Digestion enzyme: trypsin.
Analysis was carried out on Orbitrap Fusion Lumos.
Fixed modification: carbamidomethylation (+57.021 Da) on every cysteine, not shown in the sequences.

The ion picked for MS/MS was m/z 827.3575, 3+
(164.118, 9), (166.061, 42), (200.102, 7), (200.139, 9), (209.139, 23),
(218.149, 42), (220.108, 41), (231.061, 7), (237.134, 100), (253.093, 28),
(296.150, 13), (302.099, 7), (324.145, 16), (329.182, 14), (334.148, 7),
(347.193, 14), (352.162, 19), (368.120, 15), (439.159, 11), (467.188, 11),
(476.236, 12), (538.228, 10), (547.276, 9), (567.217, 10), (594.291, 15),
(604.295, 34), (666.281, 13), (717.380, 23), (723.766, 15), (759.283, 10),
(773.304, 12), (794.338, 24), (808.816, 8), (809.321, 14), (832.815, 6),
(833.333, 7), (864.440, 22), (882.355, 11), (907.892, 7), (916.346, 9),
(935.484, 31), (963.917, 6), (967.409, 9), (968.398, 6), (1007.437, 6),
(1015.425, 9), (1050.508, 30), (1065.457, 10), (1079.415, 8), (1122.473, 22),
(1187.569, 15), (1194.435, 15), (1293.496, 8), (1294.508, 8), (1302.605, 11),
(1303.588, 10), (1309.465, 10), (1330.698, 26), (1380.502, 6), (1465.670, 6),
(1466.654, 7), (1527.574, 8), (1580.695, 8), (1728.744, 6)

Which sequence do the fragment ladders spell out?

Neutral mass 2479.051 Da (precursor m/z 827.3575, 3+).

y series, read from the C-terminus, beginning at water plus a proton (19.018):
y2 218.149: +199.131 = a gap that fits A + K (order open)
y3 347.193: +129.044 = E
y4 476.236: +129.043 = E
y5 547.276: +71.040 = A
y6 604.295: +57.019 = G
y7 717.380: +113.085 = L/I
y8 864.440: +147.060 = F
y9 935.484: +71.044 = A
y10 1050.508: +115.024 = D
y11 1187.569: +137.061 = H
y12 1302.605: +115.036 = D
y13 1465.670: +163.065 = Y
y14 1580.695: +115.025 = D
From the last y ion to the whole peptide (MH+): 899.36 = a stretch of undetermined residues

b series (read from the N-terminus; start 1.007, a proton):
b2 237.134: +236.127 = a gap that fits H + V (order open)
b3 352.162: +115.028 = tentatively D
b4 467.188: +115.026 = D
b5 538.228: +71.040 = A
b6 666.281: +128.053 = Q
b? 1015.425: +349.144 = a gap that fits W + Y (order open)
b? 1293.496: +278.071 = a gap that fits D + Y, or M + M(+15.99) (order open)

Across the two ladders, b 666.281 to the complement of y 1580.695: 234.09 = a gap that fits A + Y, or F + S (order open)

That gives <gap 236.127><gap 115.028>DAQ<gap 234.09>DYDHDAFLGAEE<gap 199.131>; these steps do not settle the rest. Read L as L or I.

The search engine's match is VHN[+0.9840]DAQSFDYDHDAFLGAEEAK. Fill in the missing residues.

The gap of 236.127 is VH, calculated 236.127.
The gap of 115.028 is N[+0.9840], calculated 115.027.
The gap of 234.09 is SF, calculated 234.100.
The gap of 199.131 is AK, calculated 199.132.
The peptide's calculated mass is 2479.056 Da.

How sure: 0.98
Ion assignments:
200.102	int AQ
200.139	y2-18
209.139	a2
218.149	y2
231.061	int N[+0.9840]D
237.134	b2
253.093	int HN[+0.9840]
302.099	int N[+0.9840]DA
329.182	y3-18
334.148	b3-18
347.193	y3
352.162	b3
368.120	int HN[+0.9840]D
439.159	int HN[+0.9840]DA
467.188	b4
476.236	y4
538.228	b5
547.276	y5
594.291	y11^2+
604.295	y6
666.281	b6
717.380	y7
773.304	b13^2+
794.338	y21^3+
808.816	b14^2+
809.321	b14^2+ isotope
864.440	y8
882.355	b15^2+
907.892	y16^2+
935.484	y9
967.409	b17^2+
1007.437	y18^2+
1015.425	b9
1050.508	y10
1122.473	y20^2+
1187.569	y11
1293.496	b11
1294.508	b11 isotope
1302.605	y12
1465.670	y13
1527.574	b13-18
1580.695	y14